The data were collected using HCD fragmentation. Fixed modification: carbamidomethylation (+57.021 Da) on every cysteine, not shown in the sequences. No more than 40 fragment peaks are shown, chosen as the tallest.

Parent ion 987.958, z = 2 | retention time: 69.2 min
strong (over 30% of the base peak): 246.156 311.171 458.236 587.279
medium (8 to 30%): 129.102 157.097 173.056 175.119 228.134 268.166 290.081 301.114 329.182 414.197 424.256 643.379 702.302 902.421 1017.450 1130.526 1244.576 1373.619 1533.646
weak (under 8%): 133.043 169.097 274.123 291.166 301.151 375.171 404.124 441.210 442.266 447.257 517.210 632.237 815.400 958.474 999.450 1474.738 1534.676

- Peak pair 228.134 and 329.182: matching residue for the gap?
  Here the gap is 101.048, a match for threonine (T) with its residue mass of 101.048.

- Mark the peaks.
  - 175.12: y(1) +R
- 246.16: y(2) +A
- 458.24: y(4) +PD
- 587.28: y(5) +E
- 702.30: y(6) +D
- 902.42: y(8) +SL
- 1017.45: y(9) +D
- 1130.53: y(10) +L
- 1244.58: y(11) +N
- 1373.62: y(12) +E
- 1533.65: y(13) +C
- 157.10: b(1) +[Carbamyl]-I
- 228.13: b(2) +A
- 329.18: b(3) +T
- 442.27: b(4) +L
- 958.47: b(8)
- 441.21: y(4)-NH3
- 311.17: b(3)-H2O
- 424.26: b(4)-H2O
- 129.10: a(1)
- 274.12: LC internal
- 290.08: CE internal
- 375.17: TLC internal
- 404.12: CEN internal
- 517.21: LCEN internal
- 133.04: imm. C(cam)

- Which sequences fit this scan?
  {"[Carbamyl]-IATLCENLDSLDEPDAR": "confident"}

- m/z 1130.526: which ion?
  Identity of m/z 1130.526: y(10) - the last 10 residues (LDSLDEPDAR), charge 1+.

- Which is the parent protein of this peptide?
  AP-2 complex subunit beta (AP2B1, P63010), residues 429 to 445.